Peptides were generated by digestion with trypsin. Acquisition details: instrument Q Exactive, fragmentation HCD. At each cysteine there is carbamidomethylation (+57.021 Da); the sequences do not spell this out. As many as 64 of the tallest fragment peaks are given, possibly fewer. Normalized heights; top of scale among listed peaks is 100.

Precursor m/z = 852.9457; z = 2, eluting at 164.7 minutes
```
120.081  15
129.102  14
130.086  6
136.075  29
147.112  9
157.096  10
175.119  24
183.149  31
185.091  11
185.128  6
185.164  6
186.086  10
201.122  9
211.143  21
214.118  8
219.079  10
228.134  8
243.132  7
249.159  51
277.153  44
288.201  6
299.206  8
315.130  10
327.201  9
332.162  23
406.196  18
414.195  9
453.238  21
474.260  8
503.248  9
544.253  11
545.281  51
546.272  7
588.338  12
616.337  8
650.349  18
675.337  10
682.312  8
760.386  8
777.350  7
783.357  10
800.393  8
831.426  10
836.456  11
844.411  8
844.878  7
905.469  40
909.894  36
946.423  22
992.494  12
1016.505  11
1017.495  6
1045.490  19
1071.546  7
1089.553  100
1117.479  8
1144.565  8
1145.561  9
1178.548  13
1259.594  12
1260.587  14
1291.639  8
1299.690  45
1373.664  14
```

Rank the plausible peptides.
YLEPLPSPGYGAELAK
Confidence: near certain, 99%

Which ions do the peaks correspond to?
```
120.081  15 [n/a]
129.102  14 [y1-H2O]
130.086  6 [y1-NH3]
136.075  29 [imm Y]
147.112  9 [y1]
157.096  10 [int(PS-CO)]
175.119  24 [n/a]
183.149  31 [int(PL-CO)]
185.091  11 [int(PS)]
185.128  6 [int(LA)]
185.164  6 [n/a]
186.086  10 [n/a]
201.122  9 [y2-NH3]
211.143  21 [int(PL)]
214.118  8 [n/a]
219.079  10 [n/a]
228.134  8 [n/a]
243.132  7 [int(LE)]
249.159  51 [a2]
277.153  44 [b2]
288.201  6 [n/a]
299.206  8 [n/a]
315.130  10 [n/a]
327.201  9 [n/a]
332.162  23 [n/a]
406.196  18 [b3]
414.195  9 [n/a]
453.238  21 [y9++]
474.260  8 [n/a]
503.248  9 [b4]
544.253  11 [n/a]
545.281  51 [y11++]
546.272  7 [n/a]
588.338  12 [y6]
616.337  8 [b5]
650.349  18 [y13++]
675.337  10 [n/a]
682.312  8 [n/a]
760.386  8 [n/a]
777.350  7 [n/a]
783.357  10 [n/a]
800.393  8 [n/a]
831.426  10 [n/a]
836.456  11 [n/a]
844.411  8 [n/a]
844.878  7 [n/a]
905.469  40 [y9]
909.894  36 [n/a]
946.423  22 [n/a]
992.494  12 [y10]
1016.505  11 [n/a]
1017.495  6 [n/a]
1045.490  19 [n/a]
1071.546  7 [y11-H2O]
1089.553  100 [y11]
1117.479  8 [n/a]
1144.565  8 [n/a]
1145.561  9 [n/a]
1178.548  13 [n/a]
1259.594  12 [n/a]
1260.587  14 [n/a]
1291.639  8 [n/a]
1299.690  45 [y13]
1373.664  14 [n/a]
```